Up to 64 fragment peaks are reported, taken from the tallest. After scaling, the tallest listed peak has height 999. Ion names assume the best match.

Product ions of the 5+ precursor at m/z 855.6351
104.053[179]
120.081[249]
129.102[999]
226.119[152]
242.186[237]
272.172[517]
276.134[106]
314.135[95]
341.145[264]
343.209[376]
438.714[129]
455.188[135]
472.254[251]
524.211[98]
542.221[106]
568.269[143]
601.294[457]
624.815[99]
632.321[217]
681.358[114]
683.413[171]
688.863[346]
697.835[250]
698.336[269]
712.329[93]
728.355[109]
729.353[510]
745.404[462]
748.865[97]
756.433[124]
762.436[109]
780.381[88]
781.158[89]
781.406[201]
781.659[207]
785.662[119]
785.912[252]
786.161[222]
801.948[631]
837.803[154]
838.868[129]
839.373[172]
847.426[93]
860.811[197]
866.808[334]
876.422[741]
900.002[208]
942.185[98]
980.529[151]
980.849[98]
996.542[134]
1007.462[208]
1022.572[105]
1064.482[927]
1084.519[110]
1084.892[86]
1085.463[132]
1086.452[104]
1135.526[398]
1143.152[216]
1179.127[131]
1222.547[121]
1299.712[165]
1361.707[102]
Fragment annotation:
* 272.172 = y2
* 343.209 = y3
* 472.254 = y4
* 601.294 = y5
* 729.353 = y6
* 876.422 = y7
* 438.714 = y7++
* 1007.462 = y8
* 1064.482 = y9
* 1135.526 = y10
* 568.269 = y10++
* 1222.547 = y11
* 838.868 = y15++
* 242.186 = b2
* 683.413 = b7
* 632.321 = b12++
* 688.863 = b13++
* 745.404 = b14++
* 801.948 = b15++
* 900.002 = b17++
* 1143.152 = b22++
* 762.436 = b22+++
* 837.803 = b24+++
* 1299.712 = b25++
* 866.808 = b25+++
* 712.329 = y6-NH3
* 226.119 = int(PQ)
* 276.134 = int(FQ)
* 314.135 = int(PES)
* 341.145 = int(PQD)
* 455.188 = int(PQDN)
* 542.221 = int(PQDNS)
* 104.053 = Imm-M
* 120.081 = Imm-F
* 839.373 = y15++ M+1
Best match: KLPSGVTQEGHEIILPVKISGTPESPQDNSAGMFQEEAPR (confidence 99%)
Mods: none
Calculated monoisotopic mass: 4273.1325 Da
Precursor mass error: +1.5 ppm
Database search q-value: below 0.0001
Species: Akkermansia muciniphila
Observed mass: 4273.139 Da
Residues the ladder does not order: K1-L2, P3-T7, Q8-E12, P16-V17, K18-T22, P23-E24, P26-N29, P39-R40

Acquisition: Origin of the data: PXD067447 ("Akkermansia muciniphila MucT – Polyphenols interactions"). Derived from Akkermansia muciniphila ATCC BAA-835. The sample: strain: MucT (ATCC BAA-835); material: cells; medium: basal medium; treatment: vehicle control; time: 12 h. The peptides result from digestion with trypsin. Precursors were fragmented using HCD; instrument: Orbitrap Exploris 480.